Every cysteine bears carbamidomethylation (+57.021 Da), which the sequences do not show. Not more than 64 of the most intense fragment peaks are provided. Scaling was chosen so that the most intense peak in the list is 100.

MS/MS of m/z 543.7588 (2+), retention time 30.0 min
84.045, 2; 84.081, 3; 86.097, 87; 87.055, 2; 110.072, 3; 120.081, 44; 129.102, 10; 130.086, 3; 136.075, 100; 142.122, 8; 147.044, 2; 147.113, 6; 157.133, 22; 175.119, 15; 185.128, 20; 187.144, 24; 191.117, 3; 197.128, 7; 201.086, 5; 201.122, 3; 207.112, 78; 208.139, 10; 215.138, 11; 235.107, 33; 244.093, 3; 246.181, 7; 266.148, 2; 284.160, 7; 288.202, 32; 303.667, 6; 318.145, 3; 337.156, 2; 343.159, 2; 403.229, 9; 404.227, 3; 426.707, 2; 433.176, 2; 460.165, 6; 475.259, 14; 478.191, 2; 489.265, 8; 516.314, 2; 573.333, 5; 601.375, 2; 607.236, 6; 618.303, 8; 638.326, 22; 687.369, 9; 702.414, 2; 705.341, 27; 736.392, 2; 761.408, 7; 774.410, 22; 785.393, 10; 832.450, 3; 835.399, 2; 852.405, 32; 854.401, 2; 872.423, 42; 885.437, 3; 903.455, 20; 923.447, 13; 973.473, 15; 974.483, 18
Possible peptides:
* YAFSENEVK (99%)
Monoisotopic mass: 1085.5029 Da | Error: +0.1 ppm | Matched intensity: 44% | Bond coverage: 7 of 8 | Observed mass: 1085.503 Da | Residues whose order the peaks leave open: N6-E7
Fragment ions:
84.045, 2 Imm-E-H2O; 84.081, 3 Imm-K-NH3; 86.097, 87 unknown; 87.055, 2 Imm-N; 110.072, 3 unknown; 120.081, 44 Imm-F; 129.102, 10 y1-H2O; 130.086, 3 y1-NH3; 136.075, 100 Imm-Y; 142.122, 8 unknown; 147.044, 2 unknown; 147.113, 6 y1; 157.133, 22 unknown; 175.119, 15 unknown; 185.128, 20 unknown; 187.144, 24 unknown; 191.117, 3 unknown; 197.128, 7 unknown; 201.086, 5 unknown; 201.122, 3 unknown; 207.112, 78 a2; 208.139, 10 unknown; 215.138, 11 unknown; 235.107, 33 b2; 244.093, 3 int EN; 246.181, 7 y2; 266.148, 2 unknown; 284.160, 7 unknown; 288.202, 32 unknown; 303.667, 6 unknown; 318.145, 3 unknown; 337.156, 2 unknown; 343.159, 2 int NEV; 403.229, 9 unknown; 404.227, 3 unknown; 426.707, 2 y7^2+; 433.176, 2 unknown; 460.165, 6 int SENE; 475.259, 14 unknown; 478.191, 2 int FSEN; 489.265, 8 y4; 516.314, 2 unknown; 573.333, 5 unknown; 601.375, 2 unknown; 607.236, 6 unknown; 618.303, 8 y5; 638.326, 22 unknown; 687.369, 9 unknown; 702.414, 2 unknown; 705.341, 27 y6; 736.392, 2 unknown; 761.408, 7 unknown; 774.410, 22 unknown; 785.393, 10 unknown; 832.450, 3 unknown; 835.399, 2 unknown; 852.405, 32 y7; 854.401, 2 unknown; 872.423, 42 unknown; 885.437, 3 unknown; 903.455, 20 unknown; 923.447, 13 y8; 973.473, 15 unknown; 974.483, 18 unknown
Another precursor seems to contribute: LAESNGIDIR (2+), giving y1 175.119, b2 185.128, y2 288.202, y3 403.229, y4 516.314, y5 573.333, y7 774.410, y8 903.455, y9 974.483

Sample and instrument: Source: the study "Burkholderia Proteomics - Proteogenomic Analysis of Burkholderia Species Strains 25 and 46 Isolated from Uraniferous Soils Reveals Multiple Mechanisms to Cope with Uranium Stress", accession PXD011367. Organism: Burkholderia sp. H5.7(2011). The sample: strain: SRS-46; genome: SAMN08567954; material: cells; treatment: uranyl nitrate; dose: 1000 µM uranium; time: 1 day; medium: 4 M medium with 0.04% yeast extract. Protein cleavage by trypsin. Data were collected on Q Exactive.